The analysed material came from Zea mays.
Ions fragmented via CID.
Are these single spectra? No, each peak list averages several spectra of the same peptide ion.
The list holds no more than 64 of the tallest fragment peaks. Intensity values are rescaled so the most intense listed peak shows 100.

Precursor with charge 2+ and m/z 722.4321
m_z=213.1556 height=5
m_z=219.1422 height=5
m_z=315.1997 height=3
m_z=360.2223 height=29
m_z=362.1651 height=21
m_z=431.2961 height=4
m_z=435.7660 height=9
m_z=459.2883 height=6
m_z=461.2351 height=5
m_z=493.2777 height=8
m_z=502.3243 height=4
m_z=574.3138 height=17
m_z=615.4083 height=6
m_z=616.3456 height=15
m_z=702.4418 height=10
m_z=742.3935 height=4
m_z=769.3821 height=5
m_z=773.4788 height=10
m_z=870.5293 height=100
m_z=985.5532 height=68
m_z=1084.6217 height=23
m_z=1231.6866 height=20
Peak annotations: 502.3243 is y4, 615.4083 is y5, 702.4418 is y6, 773.4788 is y7, 870.5293 is y8, 435.7660 is y8++, 985.5532 is y9, 493.2777 is y9++, 1084.6217 is y10, 1231.6866 is y11, 616.3456 is y11++, 213.1556 is b2, 360.2223 is b3, 459.2883 is b4, 574.3138 is b5, 742.3935 is b7, 431.2961 is a4, 362.1651 is int(FVD), 461.2351 is int(VFVD)
Assignment: LVFVDPASLTLIR
Reliability: 0.99
Formula: C68H114N16O18
Theoretical neutral mass: 1442.8497 Da
Order not fixed by the main ion series: L1-V2, T10-R13